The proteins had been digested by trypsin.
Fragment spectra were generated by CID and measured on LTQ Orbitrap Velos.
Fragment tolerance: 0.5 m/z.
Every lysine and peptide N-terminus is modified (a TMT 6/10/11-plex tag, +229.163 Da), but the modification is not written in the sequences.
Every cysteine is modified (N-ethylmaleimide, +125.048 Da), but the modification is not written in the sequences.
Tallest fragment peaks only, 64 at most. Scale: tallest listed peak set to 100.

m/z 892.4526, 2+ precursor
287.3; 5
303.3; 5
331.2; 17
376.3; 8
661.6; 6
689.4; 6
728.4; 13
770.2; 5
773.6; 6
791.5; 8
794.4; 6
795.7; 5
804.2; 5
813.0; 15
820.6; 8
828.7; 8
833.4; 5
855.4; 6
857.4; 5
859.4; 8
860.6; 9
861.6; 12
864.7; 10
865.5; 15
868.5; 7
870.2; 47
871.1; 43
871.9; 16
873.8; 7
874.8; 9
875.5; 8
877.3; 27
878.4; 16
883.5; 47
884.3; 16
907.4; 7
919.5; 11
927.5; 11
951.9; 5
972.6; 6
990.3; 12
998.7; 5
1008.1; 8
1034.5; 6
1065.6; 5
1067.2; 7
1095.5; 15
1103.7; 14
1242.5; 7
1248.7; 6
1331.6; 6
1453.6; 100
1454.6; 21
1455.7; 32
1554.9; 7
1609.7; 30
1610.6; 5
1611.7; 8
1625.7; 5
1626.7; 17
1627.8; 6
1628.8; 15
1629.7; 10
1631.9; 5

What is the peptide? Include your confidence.
TPNFSTLLCYDR
Estimated probability: 0.99

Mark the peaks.
1453.6 = y11, 883.5 = p-H2O 2+, 1609.7 = b11, 877.3 = b6, 1454.6 = y11 13C, 331.2 = b1, 878.4 = b6 13C, 1095.5 = y8, 1103.7 = b8, 859.4 = b6-H2O, 1242.5 = y9, 907.4 = y6, 1331.6 = b9, 689.4 = b4, 972.6 = b7-H2O, 794.4 = y5, 1610.6 = b11 13C, 303.3 = a1

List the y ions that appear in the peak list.
y5, y6, y8, y9 and y11.

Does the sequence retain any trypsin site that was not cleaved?
None were missed.

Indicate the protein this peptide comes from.
THO complex subunit 2 (Thoc2, B1AZI6), residues 1008 to 1019; number of other genes with the same peptide: 1.